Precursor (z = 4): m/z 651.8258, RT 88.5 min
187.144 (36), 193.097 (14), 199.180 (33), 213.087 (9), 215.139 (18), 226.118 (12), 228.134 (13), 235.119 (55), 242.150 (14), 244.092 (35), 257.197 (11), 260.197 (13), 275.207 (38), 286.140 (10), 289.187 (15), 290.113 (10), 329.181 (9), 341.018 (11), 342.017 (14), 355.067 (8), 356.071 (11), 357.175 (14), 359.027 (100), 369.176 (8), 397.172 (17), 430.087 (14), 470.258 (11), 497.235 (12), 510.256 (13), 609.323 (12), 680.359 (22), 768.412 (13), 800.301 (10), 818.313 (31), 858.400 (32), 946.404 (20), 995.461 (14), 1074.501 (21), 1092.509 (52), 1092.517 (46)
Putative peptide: LLDGAIQGMVQTLGDPHSSYMDKK (probable)
Modified residues: none; Molecular formula: C112H182N30O37S2; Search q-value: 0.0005; Precursor neutral mass: 2603.274 Da; Residues the ladder does not order: L1-A5, I6-G8, M9-D15, S18-D22
Fragment annotation: a2 (199.180); internal-GAI (242.150); internal-DGA (244.092); y2-H2O (257.197); y2 (275.207); internal-LDG (286.140); internal-VQT (329.181); internal-LDGA (357.175); b5 (470.258); b8 (768.412); y7 (858.400); y8 (995.461); y9-H2O (1074.501); y9 (1092.517)

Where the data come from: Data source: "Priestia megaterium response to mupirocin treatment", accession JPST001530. Sample origin: Priestia megaterium NBRC 15308 = ATCC 14581. Sample details: strain: NBRC 15308 (ATCC 14581). For digestion, trypsin was used. Note that the instrument was Q Exactive.